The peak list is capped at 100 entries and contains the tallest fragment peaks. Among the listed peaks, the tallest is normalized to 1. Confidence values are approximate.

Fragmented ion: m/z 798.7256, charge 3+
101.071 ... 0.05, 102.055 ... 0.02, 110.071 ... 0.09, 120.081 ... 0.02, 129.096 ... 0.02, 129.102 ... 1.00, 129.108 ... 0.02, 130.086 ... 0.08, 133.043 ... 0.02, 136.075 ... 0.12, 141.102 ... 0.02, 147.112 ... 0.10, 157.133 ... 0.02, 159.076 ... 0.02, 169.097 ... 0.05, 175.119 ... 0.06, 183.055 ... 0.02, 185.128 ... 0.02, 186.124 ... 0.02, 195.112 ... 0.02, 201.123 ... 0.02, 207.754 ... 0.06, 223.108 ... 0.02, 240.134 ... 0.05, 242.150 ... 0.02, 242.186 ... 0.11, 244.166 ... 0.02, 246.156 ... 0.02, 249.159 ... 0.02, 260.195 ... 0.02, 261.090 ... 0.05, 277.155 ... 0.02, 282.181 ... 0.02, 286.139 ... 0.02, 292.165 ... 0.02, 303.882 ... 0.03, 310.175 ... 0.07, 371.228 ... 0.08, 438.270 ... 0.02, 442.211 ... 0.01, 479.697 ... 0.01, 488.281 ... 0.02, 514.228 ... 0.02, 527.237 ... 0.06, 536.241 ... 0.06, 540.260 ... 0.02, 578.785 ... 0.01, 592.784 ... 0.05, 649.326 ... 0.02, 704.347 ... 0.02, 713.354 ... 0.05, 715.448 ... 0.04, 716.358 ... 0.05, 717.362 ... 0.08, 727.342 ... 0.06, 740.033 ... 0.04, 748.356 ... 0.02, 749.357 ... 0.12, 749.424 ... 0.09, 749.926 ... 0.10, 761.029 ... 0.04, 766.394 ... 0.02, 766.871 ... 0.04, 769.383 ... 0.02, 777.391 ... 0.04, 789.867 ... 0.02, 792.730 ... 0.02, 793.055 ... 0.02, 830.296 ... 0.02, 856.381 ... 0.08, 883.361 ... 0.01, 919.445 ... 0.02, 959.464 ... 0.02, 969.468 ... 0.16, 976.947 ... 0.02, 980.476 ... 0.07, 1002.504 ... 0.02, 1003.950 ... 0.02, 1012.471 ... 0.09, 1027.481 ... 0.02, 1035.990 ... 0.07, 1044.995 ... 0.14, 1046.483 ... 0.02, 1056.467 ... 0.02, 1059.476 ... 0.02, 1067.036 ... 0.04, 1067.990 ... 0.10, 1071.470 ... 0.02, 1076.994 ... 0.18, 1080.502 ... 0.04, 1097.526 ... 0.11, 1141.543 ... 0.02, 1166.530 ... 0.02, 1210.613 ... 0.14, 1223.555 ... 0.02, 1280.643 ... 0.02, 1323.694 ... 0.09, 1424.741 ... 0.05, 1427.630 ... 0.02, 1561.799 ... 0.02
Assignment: LKEADEM(ox)HTLLQLEC(cam)EKYK
Estimated confidence: 0.99
Modified residues: oxidation on M7 and carbamidomethylation on C15 | Intensity explained: 67% | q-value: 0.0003 | Protein match: Kinectin (KTN1, Q86UP2) | Residues: 1122-1140 | Taxon: Homo sapiens | Order taken from the database: E6-M7, C15-E16
Ion assignments: y1 = 147.112, y2 = 310.175, y3 = 438.270, y5 = 727.342, y6 = 856.381, y7 = 969.468, y8 = 1097.526, y9 = 1210.613, y10 = 1323.694, y11 = 1424.741, y12 = 1561.799, y14++ = 919.445, y15++ = 976.947, y16++ = 1012.471, y17++ = 1076.994, y18+++ = 761.029, b2 = 242.186, b3 = 371.228, b9 = 1071.470, b9++ = 536.241, b10++ = 592.784, b11++ = 649.326, b12++ = 713.354, y1-H2O = 129.102, y1-NH3 = 130.086, y2-H2O = 292.165, y8-NH3 = 1080.502, y16-CH4SO++ = 980.476, y17-CH4SO++ = 1044.995, y17-H2O++ = 1067.990, b5-NH3 = 540.260, b9-H2O++ = 527.237, b12-H2O++ = 704.347, precursor-CH4SO+++ = 777.391, precursor-NH3+++ = 793.055, LQ internal = 242.150, imm(Q) = 101.071, imm(E) = 102.055, imm(H) = 110.071, imm(C(cam)) = 133.043, imm(Y) = 136.075

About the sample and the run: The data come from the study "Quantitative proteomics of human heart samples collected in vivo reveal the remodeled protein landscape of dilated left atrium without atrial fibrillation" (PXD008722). The sample derives from Homo sapiens. Experimental condition: material: right atrium biopsy; clinical group: mitral valve regurgitation; fraction: 4. Digestion enzyme: trypsin. Fragmentation by HCD; spectra measured on Q Exactive.